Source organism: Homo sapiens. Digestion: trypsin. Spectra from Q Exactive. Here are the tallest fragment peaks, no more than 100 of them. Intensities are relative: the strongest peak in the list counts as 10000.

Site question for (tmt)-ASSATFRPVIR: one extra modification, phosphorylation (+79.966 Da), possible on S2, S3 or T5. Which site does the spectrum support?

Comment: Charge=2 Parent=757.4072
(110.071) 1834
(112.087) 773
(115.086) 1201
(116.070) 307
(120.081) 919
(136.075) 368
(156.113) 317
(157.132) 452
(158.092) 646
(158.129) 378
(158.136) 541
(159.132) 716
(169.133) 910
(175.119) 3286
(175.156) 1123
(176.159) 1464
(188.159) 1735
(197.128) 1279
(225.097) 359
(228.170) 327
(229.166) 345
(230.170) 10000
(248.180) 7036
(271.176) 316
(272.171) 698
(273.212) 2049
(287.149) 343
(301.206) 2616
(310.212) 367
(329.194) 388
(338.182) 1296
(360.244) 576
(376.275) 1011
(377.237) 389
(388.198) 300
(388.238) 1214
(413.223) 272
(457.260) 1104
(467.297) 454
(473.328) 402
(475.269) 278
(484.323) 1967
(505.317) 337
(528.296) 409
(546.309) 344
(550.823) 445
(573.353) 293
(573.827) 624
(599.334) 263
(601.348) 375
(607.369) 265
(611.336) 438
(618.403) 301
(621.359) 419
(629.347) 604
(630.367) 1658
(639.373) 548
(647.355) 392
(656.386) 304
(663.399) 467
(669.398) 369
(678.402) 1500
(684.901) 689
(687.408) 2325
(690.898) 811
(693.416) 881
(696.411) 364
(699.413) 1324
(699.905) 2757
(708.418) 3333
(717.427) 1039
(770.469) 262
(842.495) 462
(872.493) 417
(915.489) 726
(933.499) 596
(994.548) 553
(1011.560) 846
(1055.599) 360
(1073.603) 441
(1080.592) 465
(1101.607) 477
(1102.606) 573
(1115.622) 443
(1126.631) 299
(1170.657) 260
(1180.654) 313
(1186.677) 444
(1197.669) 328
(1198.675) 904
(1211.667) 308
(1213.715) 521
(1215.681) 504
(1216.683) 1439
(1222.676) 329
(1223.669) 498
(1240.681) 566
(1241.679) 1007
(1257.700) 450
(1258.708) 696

With the modification at T5, the peptide reads (tmt)-ASSAT(ph)FRPVIR. T5 fits b3 at 475.269 and b4 at 546.309; the alternative, S3, fails to. T5 accounts for b2 at 388.238, b3 at 475.269 and b4 at 546.309, which S2 cannot do.

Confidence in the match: 98%
Identified fragments: 112.087 = imm R-NH3; 120.081 = imm F; 158.092 = y1-NH3; 175.119 = y1; 230.170 = cleaved tag; 271.176 = y2-NH3; 273.212 = a1; 301.206 = b1; 310.212 = int(PVI); 360.244 = a2; 388.238 = b2; 457.260 = b3-H2O; 467.297 = y4-NH3; 475.269 = b3; 484.323 = y4; 528.296 = b4-H2O; 546.309 = b4; 621.359 = b10-H3PO4++; 629.347 = b5-H3PO4; 708.418 = parent-H3PO4++; 770.469 = y6-NH3; 1115.622 = y10-H3PO4